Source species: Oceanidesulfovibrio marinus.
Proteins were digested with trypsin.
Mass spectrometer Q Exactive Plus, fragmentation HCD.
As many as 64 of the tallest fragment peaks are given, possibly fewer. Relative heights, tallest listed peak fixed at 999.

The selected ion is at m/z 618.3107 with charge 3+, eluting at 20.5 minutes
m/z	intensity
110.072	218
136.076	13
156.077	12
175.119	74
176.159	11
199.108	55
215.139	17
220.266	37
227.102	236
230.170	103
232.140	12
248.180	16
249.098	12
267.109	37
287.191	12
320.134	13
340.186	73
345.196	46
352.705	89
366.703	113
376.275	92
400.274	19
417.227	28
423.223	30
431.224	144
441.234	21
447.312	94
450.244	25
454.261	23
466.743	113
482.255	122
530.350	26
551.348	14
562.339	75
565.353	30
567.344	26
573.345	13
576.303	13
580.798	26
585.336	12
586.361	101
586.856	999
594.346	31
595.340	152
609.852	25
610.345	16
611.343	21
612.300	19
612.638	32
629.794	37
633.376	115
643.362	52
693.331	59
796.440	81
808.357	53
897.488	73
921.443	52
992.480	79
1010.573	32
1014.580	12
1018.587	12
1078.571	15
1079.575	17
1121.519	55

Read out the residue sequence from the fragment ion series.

Since the precursor at m/z 618.3107 has charge 3+, its neutral mass is 1851.910 Da.

Starting from water plus a proton (19.018), the y series reads from the C-terminus:
y1 175.119: +156.101 = R
y3 450.244: +275.125 = perhaps F + Q (order unknown)
y5 693.331: +243.087 = perhaps D + Q, or E + N, or G + W (order unknown)
y6 808.357: +115.026 = D
y7 921.443: +113.086 = L/I
y8 992.480: +71.037 = A
y9 1121.519: +129.039 = E
Subtract the last y ion from the whole peptide (MH+): 731.40 = an unassigned stretch

b ions, from the N-terminus, starting at a proton (1.007):
b1 345.196: +344.189 = D with the terminal +229.16
b2 482.255: +137.059 = H
b3 595.340: +113.085 = L/I

The complement of y 1121.519 lies 137.07 from b 595.340: H

These steps get as far as (tmt)-DHLHEALD(243.087 Da)(275.125 Da)R, leaving the gaps open. I and L are not distinguished.

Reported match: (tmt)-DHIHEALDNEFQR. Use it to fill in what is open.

NE weighs 243.086, for the gap of 243.087.
FQ weighs 275.127, for the gap of 275.125.
Its calculated mass is 1851.907 Da, and the precursor gives 1851.910.

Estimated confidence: 99%
Annotated peaks: {"110.072": "imm(H)", "175.119": "y1", "230.170": "cleaved tag", "345.196": "b1", "366.703": "b4^2", "431.224": "b5^2", "450.244": "y3", "454.261": "a2", "466.743": "b6^2", "482.255": "b2", "567.344": "a3", "580.798": "b8^2", "595.340": "b3", "612.300": "parent-18^3", "612.638": "parent-17^3", "629.794": "y10^2", "693.331": "y5", "808.357": "y6", "921.443": "y7", "992.480": "y8", "1121.519": "y9"}